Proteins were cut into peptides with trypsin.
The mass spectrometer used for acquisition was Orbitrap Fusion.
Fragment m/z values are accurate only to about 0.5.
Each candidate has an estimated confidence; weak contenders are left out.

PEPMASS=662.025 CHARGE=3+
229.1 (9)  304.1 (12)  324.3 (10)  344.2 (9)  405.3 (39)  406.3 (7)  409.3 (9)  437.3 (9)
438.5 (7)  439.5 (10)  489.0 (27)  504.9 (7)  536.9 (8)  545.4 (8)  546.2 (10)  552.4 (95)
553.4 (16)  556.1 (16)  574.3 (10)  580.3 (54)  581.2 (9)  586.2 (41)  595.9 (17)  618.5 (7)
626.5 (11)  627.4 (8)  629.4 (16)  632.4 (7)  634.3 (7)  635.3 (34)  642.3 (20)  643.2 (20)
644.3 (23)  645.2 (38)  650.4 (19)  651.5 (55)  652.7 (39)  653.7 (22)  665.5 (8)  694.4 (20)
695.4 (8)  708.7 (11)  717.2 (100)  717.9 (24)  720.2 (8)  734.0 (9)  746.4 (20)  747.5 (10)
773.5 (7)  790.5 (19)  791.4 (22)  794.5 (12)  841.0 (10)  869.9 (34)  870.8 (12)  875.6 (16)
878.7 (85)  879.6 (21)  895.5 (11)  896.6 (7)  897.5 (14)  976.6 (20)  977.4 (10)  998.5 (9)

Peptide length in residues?
The peptide is 17 residues long.

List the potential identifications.
LDPLIIETLTENNLTER
Certainty: confident, 99%

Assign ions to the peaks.
717.2 (y_12++) | 552.4 (b_5) | 878.7 (y_15++) | 405.3 (y_3) | 489.0 (y_8++) | 746.4 (y_6) | 976.6 (y_8) | 790.5 (b_14++) | 595.9 (y_10++) | 875.6 (y_7) | 553.4 (b_5 isotope) | 794.5 (b_7) | 304.1 (y_2) | 895.5 (b_8) | 977.4 (y_8 isotope) | 841.0 (b_15++) | 439.5 (b_4 or b_8-H2O++) | 747.5 (y_6 isotope) | 734.0 (b_13++) | 229.1 (b_2) | 665.5 (b_6) | 545.4 (y_9++) | 504.9 (b_9++) | 773.5 (y_13++) | 632.4 (y_5) | 406.3 (y_3 isotope)

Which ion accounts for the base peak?
m/z 717.2, ion y_12++, the last 12 residues (IETLTENNLTER), charge 2+.

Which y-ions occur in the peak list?
y2, y3, y5, y6, y7, y8, y9, y10, y12, y13 and y15.

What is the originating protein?
Nucleoid occlusion protein (B2M23_03140, A0AAC9QS87), residues 148 to 164.

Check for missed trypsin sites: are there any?
Zero.